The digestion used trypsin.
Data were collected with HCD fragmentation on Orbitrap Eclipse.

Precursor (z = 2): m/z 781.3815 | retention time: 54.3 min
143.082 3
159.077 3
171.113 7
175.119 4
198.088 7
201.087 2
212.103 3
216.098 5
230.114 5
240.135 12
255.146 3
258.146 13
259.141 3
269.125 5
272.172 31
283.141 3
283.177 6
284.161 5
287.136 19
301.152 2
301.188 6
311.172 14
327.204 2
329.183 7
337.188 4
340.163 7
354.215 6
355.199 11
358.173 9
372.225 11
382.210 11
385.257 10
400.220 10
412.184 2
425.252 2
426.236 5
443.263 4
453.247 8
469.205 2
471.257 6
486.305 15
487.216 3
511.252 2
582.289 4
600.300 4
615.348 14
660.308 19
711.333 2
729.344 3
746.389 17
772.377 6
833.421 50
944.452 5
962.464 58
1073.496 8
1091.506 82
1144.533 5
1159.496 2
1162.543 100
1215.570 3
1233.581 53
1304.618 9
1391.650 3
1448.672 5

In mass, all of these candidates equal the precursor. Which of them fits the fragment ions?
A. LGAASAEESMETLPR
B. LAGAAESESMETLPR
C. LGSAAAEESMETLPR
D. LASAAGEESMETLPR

LGSAAAEESMETLPR, choice C.

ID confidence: high
Peak labels: 1162.543: y(10); 1091.506: y(9); 962.464: y(8); 1233.581: y(11); 833.421: y(7); 272.172: y(2); 287.136: internal GSAA; 746.389: y(6); 486.305: y(4); 615.348: y(5); 311.172: b(4)-H2O; 258.146: b(3); 240.135: b(3)-H2O; 382.210: b(5)-H2O; 372.225: a(5); 400.220: b(5); 385.257: y(3); 1304.618: y(12); 453.247: b(6)-H2O; 1073.496: y(9)-H2O; 171.113: b(2); 329.183: b(4); 198.088: internal GSA-H2O; 301.188: a(4); 471.257: b(6); 772.377: precursor-H2O(2+); 230.114: internal SAA; 216.098: internal GSA; 1144.533: y(10)-H2O; 944.452: y(8)-H2O; 1448.672: y(14); 443.263: a(6); 175.119: y(1); 582.289: b(7)-H2O; 600.300: b(7); 1391.650: y(13); 159.077: internal SA; 255.146: y(2)-NH3; 729.344: b(8); 212.103: internal SAA-H2O; 1215.570: y(11)-H2O; 143.082: internal AA; 201.087: internal AE; 711.333: b(8)-H2O; 301.152: internal SAAA; 1159.496: b(12)-H2O